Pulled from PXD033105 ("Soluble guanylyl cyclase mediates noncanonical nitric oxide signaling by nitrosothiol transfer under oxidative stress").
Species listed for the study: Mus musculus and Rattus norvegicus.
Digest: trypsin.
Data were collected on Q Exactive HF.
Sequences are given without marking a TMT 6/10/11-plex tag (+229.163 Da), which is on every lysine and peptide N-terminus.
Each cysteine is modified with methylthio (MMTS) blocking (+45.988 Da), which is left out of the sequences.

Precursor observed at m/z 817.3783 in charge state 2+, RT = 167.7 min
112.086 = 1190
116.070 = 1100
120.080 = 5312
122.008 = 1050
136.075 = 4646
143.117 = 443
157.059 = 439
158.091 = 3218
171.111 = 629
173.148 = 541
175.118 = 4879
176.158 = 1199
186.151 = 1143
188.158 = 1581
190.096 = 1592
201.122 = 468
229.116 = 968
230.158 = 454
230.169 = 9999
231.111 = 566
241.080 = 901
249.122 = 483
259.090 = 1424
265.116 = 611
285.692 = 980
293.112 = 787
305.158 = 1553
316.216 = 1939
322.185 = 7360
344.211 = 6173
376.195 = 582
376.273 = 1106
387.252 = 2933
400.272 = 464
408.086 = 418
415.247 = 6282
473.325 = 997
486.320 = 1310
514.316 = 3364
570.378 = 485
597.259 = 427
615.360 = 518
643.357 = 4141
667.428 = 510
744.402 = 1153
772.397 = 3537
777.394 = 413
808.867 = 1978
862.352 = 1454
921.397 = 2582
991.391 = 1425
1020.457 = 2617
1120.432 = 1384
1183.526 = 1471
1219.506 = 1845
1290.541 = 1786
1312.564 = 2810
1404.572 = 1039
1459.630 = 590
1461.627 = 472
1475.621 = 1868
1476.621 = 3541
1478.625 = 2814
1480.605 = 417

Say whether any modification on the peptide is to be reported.
No, there is none to report.

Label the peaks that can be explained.
y1 = 175.118, y2 = 322.185, y6 = 862.352, y7 = 991.391, y8 = 1120.432, y9 = 1219.506, y10 = 1290.541, b1 = 344.211, b2 = 415.247, b3 = 514.316, b4 = 643.357, b5 = 772.397, b6 = 921.397, b7 = 1020.457, b8 = 1183.526, b9 = 1312.564, b10 = 1459.630, y1-NH3 = 158.091, y2-NH3 = 305.158, y4-NH3 = 597.259, a1 = 316.216, a2 = 387.252, a3 = 486.320, a4 = 615.360, a5 = 744.402, precursor-NH3^2+ = 808.867, internal AV-CO = 143.117, internal AV = 171.111, internal VE-CO = 201.122, internal VE = 229.116, internal EE-H2O = 241.080, internal EE = 259.090, internal YE-CO = 265.116, internal YE = 293.112, internal EEC = 408.086, imm. R-NH3 = 112.086, imm. F = 120.080, imm. Y = 136.075, intact tag = 230.169

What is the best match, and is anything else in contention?
* NAVEECVYEFR [99%]

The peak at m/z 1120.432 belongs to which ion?
m/z 1120.432 represents y8, namely the last 8 residues (EECVYEFR), charge 1+.

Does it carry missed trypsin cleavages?
None.